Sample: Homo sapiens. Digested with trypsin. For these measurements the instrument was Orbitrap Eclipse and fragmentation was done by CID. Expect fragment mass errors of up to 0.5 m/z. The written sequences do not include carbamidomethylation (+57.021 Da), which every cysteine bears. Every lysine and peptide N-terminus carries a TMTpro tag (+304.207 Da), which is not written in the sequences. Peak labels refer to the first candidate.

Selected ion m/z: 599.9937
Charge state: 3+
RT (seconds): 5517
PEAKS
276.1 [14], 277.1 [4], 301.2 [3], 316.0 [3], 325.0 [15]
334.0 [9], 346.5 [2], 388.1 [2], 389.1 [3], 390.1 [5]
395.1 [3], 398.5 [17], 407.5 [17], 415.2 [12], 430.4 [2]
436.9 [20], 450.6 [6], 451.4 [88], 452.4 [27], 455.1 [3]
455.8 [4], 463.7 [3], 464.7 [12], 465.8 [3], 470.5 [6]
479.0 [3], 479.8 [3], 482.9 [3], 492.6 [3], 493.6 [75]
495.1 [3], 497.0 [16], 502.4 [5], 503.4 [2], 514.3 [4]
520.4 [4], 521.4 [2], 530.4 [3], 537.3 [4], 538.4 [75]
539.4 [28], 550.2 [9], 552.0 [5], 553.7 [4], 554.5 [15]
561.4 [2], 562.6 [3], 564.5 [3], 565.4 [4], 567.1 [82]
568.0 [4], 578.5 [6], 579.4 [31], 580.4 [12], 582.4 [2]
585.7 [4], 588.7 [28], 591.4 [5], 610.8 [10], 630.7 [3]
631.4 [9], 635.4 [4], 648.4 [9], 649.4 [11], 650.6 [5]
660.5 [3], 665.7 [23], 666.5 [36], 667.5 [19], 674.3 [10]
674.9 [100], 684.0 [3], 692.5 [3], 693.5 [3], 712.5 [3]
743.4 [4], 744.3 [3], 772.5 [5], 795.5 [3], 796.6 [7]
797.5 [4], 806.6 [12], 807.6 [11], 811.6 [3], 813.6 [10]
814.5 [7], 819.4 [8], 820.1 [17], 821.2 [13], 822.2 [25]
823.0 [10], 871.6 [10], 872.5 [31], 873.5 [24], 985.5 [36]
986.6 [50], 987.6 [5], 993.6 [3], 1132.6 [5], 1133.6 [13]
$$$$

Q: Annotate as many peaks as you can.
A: y3 2+ at 334.0, y4 2+ at 407.5, b5 2+ at 436.9, y1 at 451.4, y1 isotope at 452.4, b6 2+ at 493.6, y2 at 538.4, y2 isotope at 539.4, b7 2+ at 567.1, y3-H2O at 648.4, y3-NH3 at 649.4, y3-NH3 isotope at 650.6, y3 at 666.5, y3 isotope at 667.5, b9 2+ at 674.3, b4 at 743.4, y4-H2O at 795.5, y4 at 813.6, y4 isotope at 814.5, b5 at 872.5, b6 at 985.5, b7 at 1132.6

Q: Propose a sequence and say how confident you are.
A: YGSMEIFQSK
Probability correct: 99%
Could also be: n/a

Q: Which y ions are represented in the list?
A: y1, y2, y3 and y4.